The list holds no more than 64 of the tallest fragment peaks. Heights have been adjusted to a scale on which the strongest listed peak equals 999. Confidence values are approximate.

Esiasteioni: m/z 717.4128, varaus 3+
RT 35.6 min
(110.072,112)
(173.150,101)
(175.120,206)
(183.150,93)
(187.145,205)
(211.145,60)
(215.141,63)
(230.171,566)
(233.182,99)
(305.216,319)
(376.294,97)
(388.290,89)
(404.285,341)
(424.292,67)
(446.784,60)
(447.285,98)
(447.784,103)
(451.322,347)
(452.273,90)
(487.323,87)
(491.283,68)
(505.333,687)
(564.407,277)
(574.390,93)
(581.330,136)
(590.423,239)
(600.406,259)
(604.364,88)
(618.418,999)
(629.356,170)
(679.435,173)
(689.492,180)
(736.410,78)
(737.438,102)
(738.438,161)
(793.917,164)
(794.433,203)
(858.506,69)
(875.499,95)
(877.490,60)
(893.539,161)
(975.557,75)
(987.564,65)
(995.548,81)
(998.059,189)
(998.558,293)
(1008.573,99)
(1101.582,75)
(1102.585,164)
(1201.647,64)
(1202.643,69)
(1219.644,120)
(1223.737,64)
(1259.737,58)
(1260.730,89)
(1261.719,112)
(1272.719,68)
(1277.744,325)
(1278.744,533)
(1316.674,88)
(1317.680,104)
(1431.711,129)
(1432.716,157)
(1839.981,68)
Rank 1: (+304.21)-FEK(+304.21)EDVDDIK(+304.21)
ID confidence: 99%
Molecular formula: C78[13C]21H159N15[15N]6O30
Monoisotopic mass: 2149.2088 Da
Matched intensity: 18%
Cleavages seen: 5 of 9
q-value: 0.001
Protein: Synaptosomal-associated protein 47 (Snap47, Q8R570)
Location: 249-258
Protein's organism: Mus musculus
Observed mass: 2149.217 Da
Order taken from the database: F1-E2, K3-D5, V6-D7
Ion assignments: cleaved tag at 305.216 | a1 at 424.292 | y1 at 451.322 | y2 at 564.407 | b2 at 581.330 | b5 2+ at 629.356 | y3 at 679.435 | b7 2+ at 736.410 | b8 2+ at 793.917 | y5 at 893.539

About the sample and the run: Sampled organism(s): Mus musculus. The sample: material: medial prefrontal cortex. Peptides were generated by digestion with trypsin. MS used: Orbitrap Fusion Lumos.